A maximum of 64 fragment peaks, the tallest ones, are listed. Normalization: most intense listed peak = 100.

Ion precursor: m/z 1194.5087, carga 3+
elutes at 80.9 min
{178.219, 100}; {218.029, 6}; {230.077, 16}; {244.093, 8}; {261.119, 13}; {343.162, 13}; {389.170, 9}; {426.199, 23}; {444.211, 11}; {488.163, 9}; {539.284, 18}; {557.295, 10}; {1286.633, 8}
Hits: {"DNLTLWTSDM(ox)QGDGEEQNK(gg)EALQDVEDENQ": 0.60}
Interpreted peaks: 426.199 = b4-H2O+ | 539.284 = b5-H2O+ | 230.077 = b2+ | 261.119 = y2+ | 343.162 = b3+ | 444.211 = b4+ | 557.295 = b5+ | 488.163 = y4-NH3+ | 244.093 = y2-NH3+

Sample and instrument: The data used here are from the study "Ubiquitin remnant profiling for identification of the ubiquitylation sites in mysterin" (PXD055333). Sample from Homo sapiens. HEK293T lysates trypsin-digested; K-ε-GG ubiquitin remnant peptides enriched (PTMScan kit); EASY-nLC 1200 C18 120-min gradient; Orbitrap Fusion Lumos DDA, HCD 30%. Recorded for this sample: strain: HEK293T; material: cells; genotype: mysterin wild type overexpression; extract: K-ε-GG ubiquitin remnant peptide enrichment. Enzyme used for proteolysis: trypsin. Fragmentation: HCD; instrument: Orbitrap Fusion Lumos.